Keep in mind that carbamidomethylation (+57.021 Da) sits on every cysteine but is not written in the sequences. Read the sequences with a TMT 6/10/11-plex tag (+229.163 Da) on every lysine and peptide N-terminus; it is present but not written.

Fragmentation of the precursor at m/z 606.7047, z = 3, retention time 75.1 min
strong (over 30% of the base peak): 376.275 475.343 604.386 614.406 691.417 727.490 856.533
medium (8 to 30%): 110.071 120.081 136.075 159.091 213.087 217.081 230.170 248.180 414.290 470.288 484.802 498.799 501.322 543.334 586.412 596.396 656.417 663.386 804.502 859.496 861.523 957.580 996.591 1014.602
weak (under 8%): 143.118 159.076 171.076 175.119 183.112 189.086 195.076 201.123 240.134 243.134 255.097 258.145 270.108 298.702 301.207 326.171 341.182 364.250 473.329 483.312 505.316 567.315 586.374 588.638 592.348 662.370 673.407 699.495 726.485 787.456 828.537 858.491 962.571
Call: ALSLLETGLSEVK
Probability correct: 0.99
Modifications: only the fixed ones | Elemental formula: C76[13C]8H146N16[15N]2O25 | Monoisotopic mass: 1817.0916 Da | Mass error: +0.4 ppm | Matched intensity: 74% | Bond coverage: 12 of 12 | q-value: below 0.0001 | Protein match: Barttin (Bsnd, Q8VIM4) | Protein positions: 77-89 | Taxon: Mus musculus | Residues whose order the peaks leave open: none
Peak labels: b4 = 614.406, y4 = 691.417, b5 = 727.490, y1 = 376.275, y2 = 475.343, b6 = 856.533, y3 = 604.386, b3 = 501.322, b8 = 1014.602, whole tag = 230.170, b4-H2O = 596.396, y6 = 861.523, b7 = 957.580, b8-H2O = 996.591, a4 = 586.412, y5 = 804.502, b2 = 414.290, int SE = 217.081, b3-H2O = 483.312, y4-H2O = 673.407, b1 = 301.207, y7 = 962.571, int LE = 243.134, int SE-CO = 189.086, y3-H2O = 586.374, a6 = 828.537, int LS-H2O = 183.112, a5 = 699.495, int LS = 201.123, int TG = 159.076, int GLS = 258.145, a3 = 473.329, int GLS-H2O = 240.134
Likely also present: VVDLMAYMASKE (3+, m/z 605.66): y2 = 505.316, b3 = 543.334, y3 = 592.348, b4 = 656.417, y4 = 663.386, b5 = 787.456, b6 = 858.491

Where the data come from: organism=Mus musculus. Sample conditions: strain: C57BL/6N; sex: male and female mixed in TMT set. Peptides were generated by digestion with trypsin. The fragmentation method was HCD, and the measurements were made on Orbitrap Exploris 240.